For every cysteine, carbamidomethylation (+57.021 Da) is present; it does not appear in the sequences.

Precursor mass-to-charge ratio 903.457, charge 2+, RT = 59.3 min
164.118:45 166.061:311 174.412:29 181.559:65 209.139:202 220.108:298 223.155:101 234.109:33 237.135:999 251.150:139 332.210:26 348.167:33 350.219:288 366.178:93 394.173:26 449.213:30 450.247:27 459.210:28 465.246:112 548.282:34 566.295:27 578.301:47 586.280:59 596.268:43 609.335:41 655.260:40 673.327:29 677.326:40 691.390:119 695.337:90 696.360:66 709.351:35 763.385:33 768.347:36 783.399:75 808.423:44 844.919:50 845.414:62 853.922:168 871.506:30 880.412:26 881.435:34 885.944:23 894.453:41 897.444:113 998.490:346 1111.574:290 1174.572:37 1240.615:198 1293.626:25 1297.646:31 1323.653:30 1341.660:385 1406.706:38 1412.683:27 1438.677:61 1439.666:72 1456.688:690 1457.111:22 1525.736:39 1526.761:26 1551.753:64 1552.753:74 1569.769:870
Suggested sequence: VHLDTEITNSSGRITY
Certainty: almost certain
Modified residues: none | Theoretical neutral mass: 1804.8955 Da | Share of listed intensity explained: 78% | Bonds covered: 11 of 15 | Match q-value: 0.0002 | Observed mass: 1804.899 Da | Order not shown by the fragments: G12-Y16
Peak identities:
* 209.14 = a_2
* 223.16 = int HL-CO
* 237.14 = b_2
* 251.15 = int HL
* 332.21 = b_3-H2O
* 350.22 = b_3
* 366.18 = int HLD
* 459.21 = int LDTE
* 465.25 = b_4
* 548.28 = b_5-H2O
* 566.30 = b_5
* 609.34 = y_5
* 677.33 = b_6-H2O
* 695.34 = b_6
* 696.36 = y_6
* 783.40 = y_7
* 808.42 = b_7
* 844.92 = y_15-H2O²⁺
* 845.41 = y_15-NH3²⁺
* 853.92 = y_15²⁺
* 880.41 = y_8-NH3
* 894.45 = prec-H2O²⁺
* 897.44 = y_8
* 998.49 = y_9
* 1111.57 = y_10
* 1240.62 = y_11
* 1323.65 = y_12-H2O
* 1341.66 = y_12
* 1438.68 = y_13-H2O
* 1439.67 = y_13-NH3
* 1456.69 = y_13
* 1551.75 = y_14-H2O
* 1552.75 = y_14-NH3
* 1569.77 = y_14

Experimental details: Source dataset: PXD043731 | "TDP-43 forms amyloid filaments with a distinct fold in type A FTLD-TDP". The origin of the sample is Homo sapiens. Protein cleavage by chymotrypsin. Acquisition details: instrument Orbitrap Eclipse, fragmentation HCD.